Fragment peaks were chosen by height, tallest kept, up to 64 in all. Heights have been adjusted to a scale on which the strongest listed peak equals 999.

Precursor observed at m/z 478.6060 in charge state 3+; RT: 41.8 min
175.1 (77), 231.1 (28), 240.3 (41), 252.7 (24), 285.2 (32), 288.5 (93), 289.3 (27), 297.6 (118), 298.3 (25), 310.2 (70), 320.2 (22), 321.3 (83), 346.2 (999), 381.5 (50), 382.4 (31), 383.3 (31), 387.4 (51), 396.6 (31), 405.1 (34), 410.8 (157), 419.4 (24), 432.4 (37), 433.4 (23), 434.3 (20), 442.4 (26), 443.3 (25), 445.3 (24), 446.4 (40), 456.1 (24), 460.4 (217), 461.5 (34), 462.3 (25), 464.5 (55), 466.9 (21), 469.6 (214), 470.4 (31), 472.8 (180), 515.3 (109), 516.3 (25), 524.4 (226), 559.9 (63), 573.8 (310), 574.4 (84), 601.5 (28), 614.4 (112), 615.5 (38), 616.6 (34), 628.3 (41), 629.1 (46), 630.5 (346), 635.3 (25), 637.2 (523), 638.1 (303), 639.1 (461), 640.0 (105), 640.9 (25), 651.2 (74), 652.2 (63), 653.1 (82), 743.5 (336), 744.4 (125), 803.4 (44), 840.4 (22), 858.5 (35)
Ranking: {"[TMTpro]-RDDEVQVIR": "99%"}
Modifications: a TMTpro tag on the N-terminus
Formula: C54[13C]7H105N17[15N]2O20
Calculated monoisotopic mass: 1432.7959 Da
Precursor mass error: +0.2 ppm
Explained intensity: 50%
Backbone bonds with an ion: 7 of 8
Protein match: GEO07453p1 (RpL26, Q9VVU2)
Protein positions: 51-59
Protein's organism: Drosophila melanogaster
Observed mass: 1432.796 Da
Order taken from the database: R1-D2
Interpreted peaks: 175.1 y1, 387.4 y3, 515.3 y4, 614.4 y5, 743.5 y6, 858.5 y7, 346.2 b3²⁺, 410.8 b4²⁺, 460.4 b5²⁺, 524.4 b6²⁺, 573.8 b7²⁺, 630.5 b8²⁺, 472.8 precursor-H2O³⁺, 516.3 y4 iso1, 615.5 y5 iso1, 744.4 y6 iso1

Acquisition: The sample under study is from Drosophila melanogaster. The digestion used trypsin. Note that the data were acquired on Orbitrap Fusion Lumos with CID fragmentation. Fragment masses are of low resolution, good to about 0.5 m/z.